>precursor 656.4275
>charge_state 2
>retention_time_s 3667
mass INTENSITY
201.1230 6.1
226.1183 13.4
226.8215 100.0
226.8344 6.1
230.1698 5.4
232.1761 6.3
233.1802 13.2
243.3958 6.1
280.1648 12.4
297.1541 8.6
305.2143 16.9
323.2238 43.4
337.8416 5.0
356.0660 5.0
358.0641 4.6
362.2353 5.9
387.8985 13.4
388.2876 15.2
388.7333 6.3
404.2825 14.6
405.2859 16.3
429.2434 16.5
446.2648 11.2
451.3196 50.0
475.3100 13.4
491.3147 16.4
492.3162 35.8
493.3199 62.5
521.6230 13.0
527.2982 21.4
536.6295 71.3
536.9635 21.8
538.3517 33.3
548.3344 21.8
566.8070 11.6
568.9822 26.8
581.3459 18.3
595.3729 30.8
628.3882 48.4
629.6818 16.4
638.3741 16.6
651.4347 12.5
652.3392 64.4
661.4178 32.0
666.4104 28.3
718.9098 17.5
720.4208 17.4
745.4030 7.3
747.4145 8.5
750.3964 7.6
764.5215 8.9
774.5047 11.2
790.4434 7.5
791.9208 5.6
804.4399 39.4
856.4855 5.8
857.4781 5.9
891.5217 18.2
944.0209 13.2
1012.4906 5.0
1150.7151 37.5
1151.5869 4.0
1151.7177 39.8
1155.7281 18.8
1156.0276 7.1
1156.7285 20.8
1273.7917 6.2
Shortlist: {"[TMTpro]-GSVLLSK[TMTpro]": "probable"}
Calculated monoisotopic mass: 1310.8419 Da; Precursor error: -1.1 ppm; Explained intensity: 14%; From protein: FusA/NodT family protein (Bd0707, Q6MPY1); Protein positions: 183-189; Taxon: Bdellovibrio bacteriovorus; Observed mass: 1310.840 Da; Order taken from the database: S2-V3
Peaks accounted for: whole tag at 305.2143; b1 at 362.2353; y1 at 451.3196; y2 at 538.3517; b3 at 548.3344; y3 at 651.4347; b4 at 661.4178; y4 at 764.5215; b5 at 774.5047

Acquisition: The origin of the sample is Bdellovibrio bacteriovorus HD100. The sample: strain: HD100 and K-12 MG1655; material: cell pellet; genotype: wild type; medium: Ca/HEPES buffer. Digestion was done with trypsin. Acquisition was done on Orbitrap Fusion Lumos.